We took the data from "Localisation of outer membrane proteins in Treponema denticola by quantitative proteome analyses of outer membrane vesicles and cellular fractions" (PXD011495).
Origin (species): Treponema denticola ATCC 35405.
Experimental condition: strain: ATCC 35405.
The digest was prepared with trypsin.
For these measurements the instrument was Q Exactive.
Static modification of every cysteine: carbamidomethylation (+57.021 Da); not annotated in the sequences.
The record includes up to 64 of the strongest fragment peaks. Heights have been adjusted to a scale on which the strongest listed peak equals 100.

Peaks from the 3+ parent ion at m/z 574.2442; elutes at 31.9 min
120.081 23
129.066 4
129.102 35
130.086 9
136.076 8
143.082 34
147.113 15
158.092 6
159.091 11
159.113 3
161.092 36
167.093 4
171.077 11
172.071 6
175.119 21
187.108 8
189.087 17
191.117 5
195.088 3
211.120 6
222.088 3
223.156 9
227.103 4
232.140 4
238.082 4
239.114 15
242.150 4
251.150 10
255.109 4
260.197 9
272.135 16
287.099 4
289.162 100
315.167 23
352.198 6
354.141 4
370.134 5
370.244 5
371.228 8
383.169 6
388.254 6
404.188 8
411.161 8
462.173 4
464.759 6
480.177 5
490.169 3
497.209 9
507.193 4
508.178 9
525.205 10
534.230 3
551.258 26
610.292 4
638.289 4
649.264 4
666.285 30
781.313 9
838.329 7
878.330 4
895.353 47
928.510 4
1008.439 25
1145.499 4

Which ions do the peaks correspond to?
175.119 = y1, 289.162 = y2, 404.188 = y3, 551.258 = y4, 666.285 = y5, 781.313 = y6, 838.329 = y7, 895.353 = y8, 1008.439 = y9, 1145.499 = y10, 189.087 = b2, 158.092 = y1-NH3, 272.135 = y2-NH3, 534.230 = y4-NH3, 649.264 = y5-NH3, 411.161 = y7-NH3++, 878.330 = y8-NH3, 171.077 = b2-H2O, 161.092 = a2, 172.071 = int NG, 211.120 = int TH-CO, 223.156 = int HL-CO, 239.114 = int TH, 251.150 = int HL, 287.099 = int NGD, 352.198 = int THL, 354.141 = int DTH, 120.081 = imm(F)

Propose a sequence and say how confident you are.
STNGDTHLGGDDFDNR (prob. 0.99)

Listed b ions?
b2.

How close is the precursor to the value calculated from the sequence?
The m/z calculates to 574.2434, so the error is +1.3 ppm.

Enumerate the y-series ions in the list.
y1, y2, y3, y4, y5, y6, y7, y8, y9 and y10.